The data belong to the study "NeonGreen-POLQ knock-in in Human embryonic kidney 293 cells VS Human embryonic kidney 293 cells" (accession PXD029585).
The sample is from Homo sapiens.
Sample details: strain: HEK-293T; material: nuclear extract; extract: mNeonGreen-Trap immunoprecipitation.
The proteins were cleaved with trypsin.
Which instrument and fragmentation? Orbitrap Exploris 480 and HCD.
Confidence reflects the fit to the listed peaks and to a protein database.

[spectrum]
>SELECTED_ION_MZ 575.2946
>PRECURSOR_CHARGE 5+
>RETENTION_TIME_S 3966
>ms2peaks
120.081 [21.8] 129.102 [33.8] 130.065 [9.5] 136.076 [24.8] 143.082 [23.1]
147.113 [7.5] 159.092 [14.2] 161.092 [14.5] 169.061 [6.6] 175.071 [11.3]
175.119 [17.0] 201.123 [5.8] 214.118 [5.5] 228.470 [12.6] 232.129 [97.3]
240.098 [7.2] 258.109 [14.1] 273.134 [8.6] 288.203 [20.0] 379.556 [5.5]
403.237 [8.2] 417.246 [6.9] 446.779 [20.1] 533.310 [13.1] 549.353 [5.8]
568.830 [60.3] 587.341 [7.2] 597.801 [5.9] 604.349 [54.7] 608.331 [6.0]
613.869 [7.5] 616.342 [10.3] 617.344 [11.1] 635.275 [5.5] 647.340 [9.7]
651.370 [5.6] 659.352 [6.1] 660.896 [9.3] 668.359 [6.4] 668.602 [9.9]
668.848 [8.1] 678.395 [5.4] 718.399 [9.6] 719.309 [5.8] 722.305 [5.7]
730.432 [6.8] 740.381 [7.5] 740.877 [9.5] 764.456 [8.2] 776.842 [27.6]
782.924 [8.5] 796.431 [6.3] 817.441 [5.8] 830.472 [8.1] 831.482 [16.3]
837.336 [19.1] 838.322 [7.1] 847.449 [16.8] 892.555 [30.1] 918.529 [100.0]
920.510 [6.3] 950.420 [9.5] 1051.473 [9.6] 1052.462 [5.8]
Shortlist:
- NWYPAHIEDIDYEEGKVLIHFKR - 90%
Mods: none
Formula: C134H194N34O37
Intensity explained: 12%
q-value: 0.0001
Organism: Homo sapiens
Order not fixed by the main ion series: N1-I10, D11-Y12, G15-I19, H20-K22
What each peak is: [(120.08, "F immonium"), (136.08, "Y immonium"), (159.09, "W immonium"), (175.12, "y_1"), (273.13, "a_2"), (549.35, "y_9++"), (587.34, "y_4"), (613.87, "y_10++"), (678.40, "y_11++"), (817.44, "y_13++")]